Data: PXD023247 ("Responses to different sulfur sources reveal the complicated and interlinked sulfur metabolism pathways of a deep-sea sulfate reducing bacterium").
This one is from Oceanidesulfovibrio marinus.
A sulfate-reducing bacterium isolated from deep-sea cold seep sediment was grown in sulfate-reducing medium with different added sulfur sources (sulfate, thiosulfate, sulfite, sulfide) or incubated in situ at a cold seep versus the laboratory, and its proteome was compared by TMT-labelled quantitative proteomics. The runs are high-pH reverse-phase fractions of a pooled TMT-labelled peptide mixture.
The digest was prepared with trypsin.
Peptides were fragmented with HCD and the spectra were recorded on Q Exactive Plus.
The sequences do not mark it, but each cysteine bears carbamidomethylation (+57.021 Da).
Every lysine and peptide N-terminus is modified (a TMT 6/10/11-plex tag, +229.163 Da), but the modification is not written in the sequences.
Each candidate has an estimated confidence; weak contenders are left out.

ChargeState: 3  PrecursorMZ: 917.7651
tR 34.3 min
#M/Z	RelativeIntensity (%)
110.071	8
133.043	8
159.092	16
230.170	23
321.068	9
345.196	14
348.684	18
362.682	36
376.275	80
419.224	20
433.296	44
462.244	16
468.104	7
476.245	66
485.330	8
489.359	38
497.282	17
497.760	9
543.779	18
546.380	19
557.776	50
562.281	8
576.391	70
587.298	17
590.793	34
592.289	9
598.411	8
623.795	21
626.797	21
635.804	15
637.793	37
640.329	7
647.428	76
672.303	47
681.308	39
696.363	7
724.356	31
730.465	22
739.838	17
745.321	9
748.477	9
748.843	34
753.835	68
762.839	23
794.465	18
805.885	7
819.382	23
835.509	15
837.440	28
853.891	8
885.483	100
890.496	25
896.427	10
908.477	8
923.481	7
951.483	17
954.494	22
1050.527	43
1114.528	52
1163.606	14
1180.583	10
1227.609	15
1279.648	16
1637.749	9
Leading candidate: DQNHLNYCSYICCM[Oxidation]ASLK
Probability correct: 99%
Modified residues: oxidation on M14; Calculated monoisotopic mass: 2750.2690 Da; Precursor error: +1.6 ppm; Explained intensity: 64%; Backbone bonds with an ion: 16 of 17; Source protein: CoB--CoM heterodisulfide reductase iron-sulfur subunit A family protein (DQK91_00235, A0A6P1ZKR0); Species: Oceanidesulfovibrio marinus; Stretches of unproven order: Q2-N3
Ion assignments: [(376.275, "y1"), (489.359, "y2"), (576.391, "y3"), (647.428, "y4"), (794.465, "y5"), (954.494, "y6"), (1227.609, "y8"), (345.196, "b1"), (587.298, "b3"), (724.356, "b4"), (362.682, "b4++"), (837.440, "b5"), (419.224, "b5++"), (951.483, "b6"), (476.245, "b6++"), (557.776, "b7++"), (637.793, "b8++"), (681.308, "b9++"), (762.839, "b10++"), (1637.749, "b11"), (819.382, "b11++"), (730.465, "y5-CH4SO"), (890.496, "y6-CH4SO"), (1050.527, "y7-CH4SO"), (1163.606, "y8-CH4SO"), (672.303, "b9-H2O++"), (753.835, "b10-H2O++"), (696.363, "a4"), (896.427, "prec-CH4SO+++"), (321.068, "int CC"), (468.104, "int CCM[Oxidation]"), (110.071, "imm(H)"), (133.043, "imm(C(cam))"), (230.170, "cleaved tag")]